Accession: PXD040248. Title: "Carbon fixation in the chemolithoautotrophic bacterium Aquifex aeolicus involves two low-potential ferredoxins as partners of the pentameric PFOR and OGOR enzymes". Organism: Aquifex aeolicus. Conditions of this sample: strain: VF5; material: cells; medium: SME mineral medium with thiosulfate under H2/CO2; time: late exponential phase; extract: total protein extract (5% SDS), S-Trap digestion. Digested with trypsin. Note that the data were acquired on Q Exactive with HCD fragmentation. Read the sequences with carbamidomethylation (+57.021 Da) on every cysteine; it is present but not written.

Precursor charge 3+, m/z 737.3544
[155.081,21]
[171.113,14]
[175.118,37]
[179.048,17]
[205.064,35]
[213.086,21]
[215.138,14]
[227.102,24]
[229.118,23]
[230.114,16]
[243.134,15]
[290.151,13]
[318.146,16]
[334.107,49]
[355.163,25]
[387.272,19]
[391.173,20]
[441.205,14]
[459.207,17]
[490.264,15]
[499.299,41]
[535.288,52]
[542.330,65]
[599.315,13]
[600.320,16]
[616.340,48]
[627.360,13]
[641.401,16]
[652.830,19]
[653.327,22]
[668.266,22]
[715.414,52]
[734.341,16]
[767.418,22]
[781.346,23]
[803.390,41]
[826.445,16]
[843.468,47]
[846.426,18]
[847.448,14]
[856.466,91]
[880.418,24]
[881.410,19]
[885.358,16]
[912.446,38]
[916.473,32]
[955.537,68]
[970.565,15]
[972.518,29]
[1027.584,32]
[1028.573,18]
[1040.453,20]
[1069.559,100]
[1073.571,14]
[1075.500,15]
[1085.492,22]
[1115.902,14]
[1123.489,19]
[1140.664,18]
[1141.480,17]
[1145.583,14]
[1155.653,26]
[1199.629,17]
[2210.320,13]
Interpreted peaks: 175.118 y1, 213.086 b2-NH3, 230.114 b2, 355.163 int. PEQ, 387.272 y3, 391.173 b7^2+, 535.288 y9^2+, 599.315 y5-NH3, 616.340 y5, 668.266 b6, 715.414 y6, 781.346 b7, 826.445 y7-NH3, 843.468 y7, 880.418 b8, 972.518 y8, 1040.453 b9, 1069.559 y9, 1123.489 b10-H2O, 1141.480 b10
Proposed sequence: TQDDAHIVCTPEQVNDVIR
Reliability: 99%
Error: -0.9 ppm
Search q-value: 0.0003
From protein: Threonine--tRNA ligase (thrS, O67583)
Protein positions: 382-400
Order taken from the database: T1-Q2, D3-H6, N15-D16, V17-I18